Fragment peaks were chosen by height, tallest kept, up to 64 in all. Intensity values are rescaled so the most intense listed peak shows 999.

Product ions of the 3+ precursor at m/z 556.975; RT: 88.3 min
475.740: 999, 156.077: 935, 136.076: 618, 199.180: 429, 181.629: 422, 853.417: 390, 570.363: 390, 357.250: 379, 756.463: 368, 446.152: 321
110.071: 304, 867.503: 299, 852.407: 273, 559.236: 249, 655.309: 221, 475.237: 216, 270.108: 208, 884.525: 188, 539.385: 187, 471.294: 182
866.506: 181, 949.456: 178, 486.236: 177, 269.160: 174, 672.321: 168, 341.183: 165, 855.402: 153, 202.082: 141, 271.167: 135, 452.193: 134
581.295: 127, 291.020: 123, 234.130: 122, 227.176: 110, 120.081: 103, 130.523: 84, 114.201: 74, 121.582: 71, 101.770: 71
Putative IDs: {"IINSDEIQSVVNPIK": "99%"}
Modified residues: none
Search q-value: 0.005
Measured neutral mass: 1667.903 Da
Labelled peaks: a2+ 199.180, y5+ 570.363, y3+ 357.250, y7+ 756.463, internal-NSDE 446.152, y8-NH3+ 867.503, y8+ 884.525, y4+ 471.294, y8-H2O+ 866.506, b6+ 672.321, b2+ 227.176

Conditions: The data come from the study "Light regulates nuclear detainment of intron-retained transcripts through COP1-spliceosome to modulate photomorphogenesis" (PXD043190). Source organism: Arabidopsis thaliana. Proteolysis was carried out with trypsin. Instrument: Orbitrap Fusion, HCD.